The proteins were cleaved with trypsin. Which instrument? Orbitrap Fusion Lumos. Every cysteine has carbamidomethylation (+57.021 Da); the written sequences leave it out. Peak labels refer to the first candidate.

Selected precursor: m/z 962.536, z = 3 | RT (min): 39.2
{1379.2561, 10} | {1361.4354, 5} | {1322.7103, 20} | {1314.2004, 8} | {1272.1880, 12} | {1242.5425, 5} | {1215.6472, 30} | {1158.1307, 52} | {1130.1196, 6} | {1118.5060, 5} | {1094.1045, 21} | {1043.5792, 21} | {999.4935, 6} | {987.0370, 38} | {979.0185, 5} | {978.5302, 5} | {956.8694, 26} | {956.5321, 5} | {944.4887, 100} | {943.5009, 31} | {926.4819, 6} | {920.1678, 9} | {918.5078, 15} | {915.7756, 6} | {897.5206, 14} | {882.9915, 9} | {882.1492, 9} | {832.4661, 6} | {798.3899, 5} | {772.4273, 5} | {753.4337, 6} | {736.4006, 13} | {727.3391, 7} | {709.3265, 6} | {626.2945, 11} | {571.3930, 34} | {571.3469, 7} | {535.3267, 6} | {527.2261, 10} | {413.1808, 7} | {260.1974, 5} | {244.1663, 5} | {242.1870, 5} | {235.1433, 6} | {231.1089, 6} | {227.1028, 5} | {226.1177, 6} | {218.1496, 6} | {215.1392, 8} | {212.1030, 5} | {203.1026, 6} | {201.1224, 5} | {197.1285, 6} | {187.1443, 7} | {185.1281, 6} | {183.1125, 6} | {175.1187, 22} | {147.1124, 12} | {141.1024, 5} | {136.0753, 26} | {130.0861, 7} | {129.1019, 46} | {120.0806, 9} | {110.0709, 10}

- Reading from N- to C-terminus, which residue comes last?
  The residue is arginine (R).

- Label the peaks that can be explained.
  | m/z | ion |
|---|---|
| 175.1187 | y1 +R |
| 571.3930 | y5 |
| 535.3267 | y9^2 |
| 753.4337 | y13^2 |
| 832.4661 | y15^2 +SA |
| 882.9915 | y16^2 +T |
| 918.5078 | y17^2 +A |
| 987.0370 | y18^2 +H |
| 1043.5792 | y19^2 +I |
| 1094.1045 | y20^2 +T |
| 1215.6472 | y23^2 +DGA |
| 1272.1880 | y24^2 +L |
| 1322.7103 | y25^2 +T |
| 882.1492 | y25^3 |
| 1379.2561 | y26^2 +L |
| 242.1870 | b2 +KL |
| 571.3469 | b5 +TLD |
| 978.5302 | y18-NH3^2 |
| 1314.2004 | y25-NH3^2 |
| 956.5321 | p-H2O^3 |
| 956.8694 | p-NH3^3 |
| 187.1443 | int. LT-CO |
| 197.1285 | int. LT-H2O |
| 215.1392 | int. LT |
| 110.0709 | imm H |

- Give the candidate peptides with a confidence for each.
  1) KLTLDGATIHATSAHGLENRIDGLIIR, firm, 99%